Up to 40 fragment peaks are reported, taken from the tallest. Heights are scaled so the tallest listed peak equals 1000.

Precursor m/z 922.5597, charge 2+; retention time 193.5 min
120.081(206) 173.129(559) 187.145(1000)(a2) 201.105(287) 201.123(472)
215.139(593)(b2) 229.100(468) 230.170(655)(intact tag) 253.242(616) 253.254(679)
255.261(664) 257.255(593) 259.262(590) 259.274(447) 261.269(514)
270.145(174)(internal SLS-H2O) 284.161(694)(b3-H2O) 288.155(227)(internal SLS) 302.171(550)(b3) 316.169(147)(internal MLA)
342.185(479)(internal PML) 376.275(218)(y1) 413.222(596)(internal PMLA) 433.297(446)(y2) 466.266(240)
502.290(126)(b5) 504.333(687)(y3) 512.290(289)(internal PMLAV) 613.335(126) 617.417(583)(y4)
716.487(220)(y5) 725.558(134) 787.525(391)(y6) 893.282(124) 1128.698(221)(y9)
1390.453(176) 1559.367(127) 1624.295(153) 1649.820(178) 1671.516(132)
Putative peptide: TISLSLTPMLAVIAGK[TMT6plex] [very strong, 99%]
Formula: C81[13C]4H151N18[15N]O23S
Intensity explained: 53%
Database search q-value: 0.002
Source protein: Obscurin-RhoGEF (MGAL_10B050380, A0A8B6D3Z8)
Protein positions: 2410-2425
Residues whose order the peaks leave open: T1-I2, L4-S5, L6-T7, P8-L10

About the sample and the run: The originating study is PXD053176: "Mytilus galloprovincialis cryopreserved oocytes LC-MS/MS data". The biological source of the sample is Mytilus galloprovincialis. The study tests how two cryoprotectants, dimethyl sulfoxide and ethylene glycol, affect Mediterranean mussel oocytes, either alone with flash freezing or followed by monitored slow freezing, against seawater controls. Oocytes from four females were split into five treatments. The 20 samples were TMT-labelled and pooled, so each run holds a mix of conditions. The sample: material: oocytes; multiplexed conditions: seawater control, DMSO 1.5 M, ethylene glycol 1.5 M, each cryoprotectant with flash freezing or monitored slow freezing; fraction: 8. The sample was digested using trypsin. The mass spectrometer was LTQ Orbitrap Elite.